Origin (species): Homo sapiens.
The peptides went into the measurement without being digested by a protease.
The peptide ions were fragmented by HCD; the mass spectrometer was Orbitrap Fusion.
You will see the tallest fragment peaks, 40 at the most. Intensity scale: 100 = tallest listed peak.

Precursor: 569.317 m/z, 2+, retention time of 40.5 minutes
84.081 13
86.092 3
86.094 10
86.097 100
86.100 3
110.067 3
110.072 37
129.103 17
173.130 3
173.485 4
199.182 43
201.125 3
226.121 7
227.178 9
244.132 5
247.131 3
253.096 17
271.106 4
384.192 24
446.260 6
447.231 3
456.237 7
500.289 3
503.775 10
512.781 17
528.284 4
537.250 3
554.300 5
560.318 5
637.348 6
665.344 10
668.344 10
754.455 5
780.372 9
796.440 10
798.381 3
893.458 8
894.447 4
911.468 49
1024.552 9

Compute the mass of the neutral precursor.
It is 1136.619 Da, since (m/z − 1.00728) × 2 gives that value.

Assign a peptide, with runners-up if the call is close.
IIDKNGIHDL
Match confidence: 0.99
Competing matches: nothing close

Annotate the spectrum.
imm K-NH3 84.08; imm L/I 86.10; imm H 110.07; a2 199.18; b2 227.18; int DK 244.13; y2 247.13; int HD 253.10; y3 384.19; b8²⁺ 446.26; y8-H2O²⁺ 447.23; y8²⁺ 456.24; b9²⁺ 503.78; y9²⁺ 512.78; y5 554.30; prec-H2O²⁺ 560.32; y6 668.34; b7 754.46; y7 796.44; y8-H2O 893.46; y8-NH3 894.45; y8 911.47; y9 1024.55

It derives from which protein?
Proteasome subunit beta type-2 (PSMB2, P49721), residues 182 to 191.

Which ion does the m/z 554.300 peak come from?
m/z 554.300 is due to y5, that is, the last 5 residues (GIHDL), charge 1+.

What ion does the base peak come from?
It is imm L/I at m/z 86.097: the immonium ion of leucine or isoleucine.